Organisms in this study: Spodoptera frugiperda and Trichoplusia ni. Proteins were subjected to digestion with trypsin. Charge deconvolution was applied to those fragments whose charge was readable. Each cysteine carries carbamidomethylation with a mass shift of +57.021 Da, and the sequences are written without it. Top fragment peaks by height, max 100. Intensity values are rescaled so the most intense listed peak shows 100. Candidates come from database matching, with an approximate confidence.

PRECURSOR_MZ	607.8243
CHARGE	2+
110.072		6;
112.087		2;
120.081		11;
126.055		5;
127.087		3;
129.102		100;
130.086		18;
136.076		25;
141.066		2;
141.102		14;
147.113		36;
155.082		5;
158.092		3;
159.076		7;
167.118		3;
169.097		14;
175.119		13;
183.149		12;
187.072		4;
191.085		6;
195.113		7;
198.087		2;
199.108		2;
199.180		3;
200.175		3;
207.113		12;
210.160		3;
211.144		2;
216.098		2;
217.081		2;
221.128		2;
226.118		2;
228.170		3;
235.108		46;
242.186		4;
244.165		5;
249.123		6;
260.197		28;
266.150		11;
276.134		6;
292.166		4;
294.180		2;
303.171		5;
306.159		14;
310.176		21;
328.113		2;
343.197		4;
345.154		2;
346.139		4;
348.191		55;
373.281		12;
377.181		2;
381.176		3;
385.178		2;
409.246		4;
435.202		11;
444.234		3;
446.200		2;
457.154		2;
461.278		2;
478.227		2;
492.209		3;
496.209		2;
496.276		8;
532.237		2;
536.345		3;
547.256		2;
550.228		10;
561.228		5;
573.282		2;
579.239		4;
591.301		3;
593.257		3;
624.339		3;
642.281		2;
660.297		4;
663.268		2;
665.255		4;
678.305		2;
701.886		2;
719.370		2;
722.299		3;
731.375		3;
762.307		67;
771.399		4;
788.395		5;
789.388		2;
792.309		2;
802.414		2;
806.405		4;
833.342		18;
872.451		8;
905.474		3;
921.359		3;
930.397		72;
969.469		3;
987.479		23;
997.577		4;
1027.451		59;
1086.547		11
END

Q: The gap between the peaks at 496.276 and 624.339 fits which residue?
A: The gap equals 128.063 and corresponds to glutamine (Q), which has a residue mass of 128.059.

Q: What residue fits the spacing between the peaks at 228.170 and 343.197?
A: That is a gap of 115.027, so it matches aspartate (D) (residue mass 115.027).

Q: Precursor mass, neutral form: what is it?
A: 1213.634 Da, i.e. (m/z − 1.00728) × 2.

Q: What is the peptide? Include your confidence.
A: KVDTFQSVYK
Confidence: 0.99
Runners-up: -

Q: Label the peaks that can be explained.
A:
120.081,Imm-F
129.102,y1-H2O
130.086,y1-NH3
136.076,Imm-Y
147.113,y1
200.175,a2
210.160,b2-H2O
211.144,b2-NH3
228.170,b2
292.166,y2-H2O
310.176,y2
343.197,b3
377.181,internal-TFQ
409.246,y3
444.234,b8-H2O²⁺
478.227,internal-QSVY
492.209,internal-DTFQ
496.276,y4
624.339,y5
719.370,b6
771.399,y6
788.395,b7-H2O
806.405,b7
872.451,y7
905.474,b8
969.469,y8-H2O
987.479,y8
1086.547,y9

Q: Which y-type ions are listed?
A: y1, y2, y3, y4, y5, y6, y7, y8 and y9.

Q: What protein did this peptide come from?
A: Small ribosomal subunit protein eS7 (RpS7, Q962S0, Spodoptera frugiperda), residues 165 to 174.

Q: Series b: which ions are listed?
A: b2, b3, b6, b7 and b8.